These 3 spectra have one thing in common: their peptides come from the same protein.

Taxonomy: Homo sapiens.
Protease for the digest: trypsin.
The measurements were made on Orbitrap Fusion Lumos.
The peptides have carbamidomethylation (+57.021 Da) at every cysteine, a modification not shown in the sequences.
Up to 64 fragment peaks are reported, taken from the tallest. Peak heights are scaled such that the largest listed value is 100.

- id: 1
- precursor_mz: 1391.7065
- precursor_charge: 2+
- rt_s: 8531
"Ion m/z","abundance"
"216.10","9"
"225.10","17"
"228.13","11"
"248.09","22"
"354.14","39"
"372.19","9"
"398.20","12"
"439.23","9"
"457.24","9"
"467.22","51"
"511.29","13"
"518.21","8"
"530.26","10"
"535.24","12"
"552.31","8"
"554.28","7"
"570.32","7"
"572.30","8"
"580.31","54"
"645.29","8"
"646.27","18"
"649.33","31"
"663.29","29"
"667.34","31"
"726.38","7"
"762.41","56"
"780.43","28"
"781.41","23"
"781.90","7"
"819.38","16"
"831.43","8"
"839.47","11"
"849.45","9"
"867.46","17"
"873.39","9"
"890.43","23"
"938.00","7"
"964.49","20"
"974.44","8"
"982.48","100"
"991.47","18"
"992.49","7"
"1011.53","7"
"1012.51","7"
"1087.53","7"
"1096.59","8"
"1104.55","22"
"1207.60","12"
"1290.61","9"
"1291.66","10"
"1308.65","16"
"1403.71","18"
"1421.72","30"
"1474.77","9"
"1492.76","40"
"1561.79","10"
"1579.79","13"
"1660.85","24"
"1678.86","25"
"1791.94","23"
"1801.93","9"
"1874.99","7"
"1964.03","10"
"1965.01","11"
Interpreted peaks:
982.48 → b9
762.41 → b7-H2O
580.31 → b5
467.22 → b4
1492.76 → b14
354.14 → b3
667.34 → b6
649.33 → b6-H2O
1421.72 → b13
663.29 → y6
780.43 → b7
1678.86 → b16
1660.85 → b16-H2O
890.43 → y9
1791.94 → b17
1104.55 → y11
248.09 → y2
1403.71 → b13-H2O
991.47 → y10
646.27 → y6-NH3
225.10 → b2
867.46 → b8
1308.65 → b12
819.38 → y8
511.29 → PQTLA internal
1579.79 → b15
535.24 → y5
1207.60 → b11
228.13 → VQ internal
839.47 → a8
1964.03 → b19
1561.79 → b15-H2O
873.39 → y9-NH3
849.45 → b8-H2O
216.10 → QS internal
372.19 → GVQS internal
439.23 → a4
1474.77 → y15
518.21 → y5-NH3
974.44 → y10-NH3
552.31 → a5
831.43 → b16-NH3++
645.29 → y6-H2O
1087.53 → y11-NH3
938.00 → b18-H2O++
1874.99 → b18-H2O
Putative IDs:
1. SHEILSISDPQTLASVLTAGVQSSLND 0.99

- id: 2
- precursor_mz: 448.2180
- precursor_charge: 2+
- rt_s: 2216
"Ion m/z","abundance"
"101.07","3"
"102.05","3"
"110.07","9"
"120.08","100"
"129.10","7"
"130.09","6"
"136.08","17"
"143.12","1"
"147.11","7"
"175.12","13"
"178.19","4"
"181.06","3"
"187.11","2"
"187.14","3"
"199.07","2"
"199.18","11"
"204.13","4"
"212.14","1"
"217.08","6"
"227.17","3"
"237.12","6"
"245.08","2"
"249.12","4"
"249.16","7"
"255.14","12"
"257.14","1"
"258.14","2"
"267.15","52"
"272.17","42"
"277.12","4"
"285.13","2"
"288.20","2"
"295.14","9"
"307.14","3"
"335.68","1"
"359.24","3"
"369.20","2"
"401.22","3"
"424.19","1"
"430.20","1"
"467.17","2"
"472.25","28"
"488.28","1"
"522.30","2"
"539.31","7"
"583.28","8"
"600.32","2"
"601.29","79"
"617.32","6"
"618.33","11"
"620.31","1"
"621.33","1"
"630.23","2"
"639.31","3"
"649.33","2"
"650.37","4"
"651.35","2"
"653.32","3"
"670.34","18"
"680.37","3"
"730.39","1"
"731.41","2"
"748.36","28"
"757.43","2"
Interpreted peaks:
120.08 → immonium F
601.29 → y5
267.15 → a2
272.17 → y2
748.36 → y6
472.25 → y4
175.12 → y1
255.14 → y2-NH3
295.14 → b2
583.28 → y5-H2O
277.12 → FE internal
249.12 → FE-CO internal
401.22 → y3
102.05 → immonium E
424.19 → b3
Putative IDs:
1. FFEAEPR 0.99

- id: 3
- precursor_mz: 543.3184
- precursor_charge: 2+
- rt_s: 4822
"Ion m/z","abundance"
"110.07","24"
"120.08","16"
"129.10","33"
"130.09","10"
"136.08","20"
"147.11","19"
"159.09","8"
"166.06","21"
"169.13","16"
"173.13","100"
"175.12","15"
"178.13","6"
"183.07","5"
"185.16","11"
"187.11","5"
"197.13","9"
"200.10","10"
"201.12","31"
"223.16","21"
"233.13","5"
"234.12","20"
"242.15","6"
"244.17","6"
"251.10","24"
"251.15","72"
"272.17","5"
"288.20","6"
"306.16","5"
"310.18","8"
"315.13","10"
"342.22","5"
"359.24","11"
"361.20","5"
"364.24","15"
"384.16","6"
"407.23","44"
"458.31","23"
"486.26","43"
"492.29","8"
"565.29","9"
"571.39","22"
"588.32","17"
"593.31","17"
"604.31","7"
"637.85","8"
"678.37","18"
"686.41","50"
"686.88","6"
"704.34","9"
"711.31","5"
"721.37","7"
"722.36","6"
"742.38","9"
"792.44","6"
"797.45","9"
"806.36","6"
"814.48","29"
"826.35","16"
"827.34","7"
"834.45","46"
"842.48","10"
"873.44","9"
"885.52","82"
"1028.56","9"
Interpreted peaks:
173.13 → a2
885.52 → y8
686.41 → y6
201.12 → b2
814.48 → y7
458.31 → y4
571.39 → y5
175.12 → y1
359.24 → y3
315.13 → AQD internal
797.45 → y7-NH3
244.17 → a3
288.20 → y2
Putative IDs:
1. SIAQDIVALR 0.99

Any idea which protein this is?
Retinol-binding protein 3 (RBP3, P10745).

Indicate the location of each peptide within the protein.
SHEILSISDPQTLASVLTAGVQSSLND (58-84), FFEAEPR (800-806), SIAQDIVALR (925-934).

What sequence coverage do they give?
Coverage 4% (44/1247 residues).